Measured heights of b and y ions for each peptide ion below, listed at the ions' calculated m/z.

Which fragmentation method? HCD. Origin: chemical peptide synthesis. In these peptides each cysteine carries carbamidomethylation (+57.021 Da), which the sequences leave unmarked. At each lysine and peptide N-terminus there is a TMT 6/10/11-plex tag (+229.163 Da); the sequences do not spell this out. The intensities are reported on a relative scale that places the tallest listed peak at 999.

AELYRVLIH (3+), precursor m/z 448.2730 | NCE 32
moz=156.077, h=709, assignment=y1
moz=269.161, h=70, assignment=y2
moz=301.207, h=20, assignment=b1
moz=382.245, h=10, assignment=y3
moz=431.753, h=999, assignment=b5^2
moz=481.287, h=440, assignment=b6^2
moz=537.829, h=460, assignment=b7^2
moz=594.371, h=100, assignment=b8^2
moz=862.498, h=200, assignment=b5
moz=961.567, h=190, assignment=b6
moz=1074.651, h=120, assignment=b7

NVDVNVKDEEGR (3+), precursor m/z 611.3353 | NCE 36
moz=175.119, h=170, assignment=y1
moz=232.140, h=509, assignment=y2
moz=344.213, h=190, assignment=b1
moz=361.183, h=180, assignment=y3
moz=443.282, h=160, assignment=b2
moz=481.759, h=30, assignment=y6^2
moz=490.226, h=500, assignment=y4
moz=531.293, h=30, assignment=y7^2
moz=558.308, h=659, assignment=b3
moz=588.315, h=30, assignment=y8^2
moz=614.377, h=180, assignment=b7^2
moz=637.849, h=999, assignment=y9^2
moz=657.377, h=90, assignment=b4
moz=671.890, h=759, assignment=b8^2
moz=695.362, h=170, assignment=y10^2
moz=736.411, h=380, assignment=b9^2
moz=744.896, h=180, assignment=y11^2
moz=771.420, h=180, assignment=b5
moz=800.933, h=529, assignment=b10^2
moz=829.443, h=360, assignment=b11^2
moz=870.488, h=50, assignment=b6
moz=962.510, h=40, assignment=y6
moz=1175.622, h=30, assignment=y8

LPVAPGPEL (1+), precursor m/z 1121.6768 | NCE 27
moz=343.254, h=260, assignment=b1
moz=358.197, h=40, assignment=y3
moz=415.219, h=20, assignment=y4
moz=440.307, h=30, assignment=b2
moz=512.271, h=549, assignment=y5
moz=539.375, h=260, assignment=b3
moz=583.309, h=150, assignment=y6
moz=610.413, h=999, assignment=b4
moz=707.465, h=20, assignment=b5
moz=764.487, h=80, assignment=b6
moz=779.430, h=320, assignment=y8
moz=990.582, h=60, assignment=b8